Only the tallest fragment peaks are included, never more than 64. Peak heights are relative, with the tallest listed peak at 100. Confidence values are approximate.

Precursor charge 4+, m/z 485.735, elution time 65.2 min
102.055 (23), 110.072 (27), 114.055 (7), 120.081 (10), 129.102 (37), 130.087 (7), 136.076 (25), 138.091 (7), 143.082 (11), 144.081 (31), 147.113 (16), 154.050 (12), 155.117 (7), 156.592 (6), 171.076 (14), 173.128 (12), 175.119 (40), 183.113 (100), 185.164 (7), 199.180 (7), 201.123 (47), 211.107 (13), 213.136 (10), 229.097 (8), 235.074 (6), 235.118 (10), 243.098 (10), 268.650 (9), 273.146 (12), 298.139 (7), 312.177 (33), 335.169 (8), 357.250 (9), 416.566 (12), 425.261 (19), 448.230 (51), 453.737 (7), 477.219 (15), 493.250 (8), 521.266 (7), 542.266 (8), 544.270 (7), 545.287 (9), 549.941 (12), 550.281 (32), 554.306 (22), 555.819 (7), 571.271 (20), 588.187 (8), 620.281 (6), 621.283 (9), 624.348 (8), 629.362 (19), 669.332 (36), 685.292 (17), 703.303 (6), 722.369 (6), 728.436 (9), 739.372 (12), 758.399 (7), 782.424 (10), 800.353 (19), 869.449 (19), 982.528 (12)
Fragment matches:
a1: 102.055
immonium H: 110.072
y2 2+: 156.592
y1: 175.119
a2: 201.123
b2-H2O: 211.107
y3 2+: 213.136
internal SM[+15.9949]: 235.074
y4-H2O 2+: 268.650
b3-H2O: 298.139
y2: 312.177
y5 2+: 335.169
y10 3+: 416.566
y3: 425.261
y12 3+: 493.250
y13 3+: 542.266
y4: 554.306
y9 2+: 555.819
y14 3+: 571.271
y10 2+: 624.348
y5: 669.332
b12-NH3 2+: 685.292
y12 2+: 739.372
y6: 782.424
y7: 869.449
y8: 982.528
Assignment: EVSM[+15.9949]DDHKLSLDELHR - confident
Molecular formula: C80H130N24O30S | Calculated mass: 1938.9105 Da | Cleavages seen: 13 of 15 | Protein: Sodium/potassium-transporting ATPase subunit alpha-1 (Atp1a1, Q8VDN2) | Species: Mus musculus | Order not shown by the fragments: E1-V2

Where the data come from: The sample is from Mus musculus. Sample details: genotype: wild type; material: heart; extract: integral membrane fraction (carbonate-extracted); time: adult. Protease for the digest: trypsin.